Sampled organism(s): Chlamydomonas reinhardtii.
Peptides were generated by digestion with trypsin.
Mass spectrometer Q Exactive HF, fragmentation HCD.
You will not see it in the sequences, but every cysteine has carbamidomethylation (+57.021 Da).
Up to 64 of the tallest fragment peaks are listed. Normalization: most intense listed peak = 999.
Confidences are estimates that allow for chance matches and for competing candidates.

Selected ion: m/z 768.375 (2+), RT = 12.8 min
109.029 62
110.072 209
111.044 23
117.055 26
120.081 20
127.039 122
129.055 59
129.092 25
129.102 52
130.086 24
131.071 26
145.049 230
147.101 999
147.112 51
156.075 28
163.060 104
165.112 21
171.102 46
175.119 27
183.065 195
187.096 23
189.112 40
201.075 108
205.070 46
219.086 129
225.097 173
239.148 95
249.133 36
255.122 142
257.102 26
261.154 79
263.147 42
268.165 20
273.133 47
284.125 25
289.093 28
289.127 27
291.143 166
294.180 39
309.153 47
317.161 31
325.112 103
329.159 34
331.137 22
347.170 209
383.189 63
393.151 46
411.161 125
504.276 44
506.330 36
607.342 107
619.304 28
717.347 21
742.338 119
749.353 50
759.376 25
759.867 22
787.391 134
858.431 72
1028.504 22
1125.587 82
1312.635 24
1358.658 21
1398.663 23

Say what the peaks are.
y1 at 147.112 | y3 at 261.154 | y6 at 504.276 | y7 at 619.304 | y9 at 787.391 | y10 at 858.431 | y13 at 1125.587 | b2 at 225.097 | b4 at 411.161 | b8 at 749.353 | y1-18 at 129.102 | y1-17 at 130.086 | b4-18 at 393.151 | p-18^2+ at 759.376 | p-17^2+ at 759.867 | int PAV at 268.165 | int GEP at 284.125 | Imm-H at 110.072

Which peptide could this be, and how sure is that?
HSGEPAVAPADSGVGGK, confident, 99%

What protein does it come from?
Calmodulin (CHLRE_01g003524v5, A0A2K3E512), residues 23 to 39; number of other genes with the same peptide: 1.

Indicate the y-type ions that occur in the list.
y1, y3, y6, y7, y9, y10 and y13.